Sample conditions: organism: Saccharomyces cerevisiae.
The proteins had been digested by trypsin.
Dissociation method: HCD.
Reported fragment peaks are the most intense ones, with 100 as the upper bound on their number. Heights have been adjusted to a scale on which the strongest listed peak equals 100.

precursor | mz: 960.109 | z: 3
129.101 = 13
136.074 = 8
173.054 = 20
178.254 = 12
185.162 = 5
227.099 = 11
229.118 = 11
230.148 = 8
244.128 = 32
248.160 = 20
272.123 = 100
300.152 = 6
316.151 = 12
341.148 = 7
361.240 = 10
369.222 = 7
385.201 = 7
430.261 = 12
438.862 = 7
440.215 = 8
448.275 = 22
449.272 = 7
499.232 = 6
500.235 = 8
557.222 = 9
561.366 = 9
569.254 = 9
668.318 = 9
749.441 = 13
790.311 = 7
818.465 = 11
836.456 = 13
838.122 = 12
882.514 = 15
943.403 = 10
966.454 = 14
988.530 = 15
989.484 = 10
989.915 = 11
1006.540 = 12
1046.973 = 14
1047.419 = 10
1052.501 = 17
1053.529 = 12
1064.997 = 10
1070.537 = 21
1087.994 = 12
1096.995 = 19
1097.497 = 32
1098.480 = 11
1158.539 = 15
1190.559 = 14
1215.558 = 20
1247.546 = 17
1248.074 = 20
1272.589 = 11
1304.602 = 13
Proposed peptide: DGVLDSVT[Dehydrated]DQDSKDSTYSM[Oxidation]SSTLSLTK (5%); DGVLDSVTDQDSKDST[Dehydrated]YSM[Oxidation]SSTLSLTK (5%); DGVLDSVTDQDS[Dehydrated]KDSTYSM[Oxidation]SSTLSLTK (5%); DGVLDSVTDQDSKDS[Dehydrated]TYSM[Oxidation]SSTLSLTK (5%)
The peaks do not settle the modification site.
Observed mass: 2877.305 Da
Ions assigned, assuming the first: 129.101 [y1-H2O]; 136.074 [imm(Y)]; 173.054 [b2]; 229.118 [internal LD]; 230.148 [y2-H2O]; 244.128 [a3]; 248.160 [y2]; 272.123 [b3]; 316.151 [internal LDS]; 361.240 [y3]; 385.201 [b4]; 430.261 [y4-H2O]; 448.275 [y4]; 500.235 [b5]; 561.366 [y5]; 569.254 [b6-H2O]; 668.318 [b7-H2O]; 749.441 [y7]; 818.465 [y8-H2O]; 1006.540 [y10-CH4SO]; 1046.973 [y19-NH3 2+]; 1053.529 [y10-NH3]; 1064.997 [y20-CH4SO 2+]; 1070.537 [y10]; 1087.994 [y20-H2O 2+]; 1096.995 [y20 2+]; 1097.497 [y20 2+ iso1]; 1215.558 [y23-CH4SO 2+]; 1247.546 [y23 2+]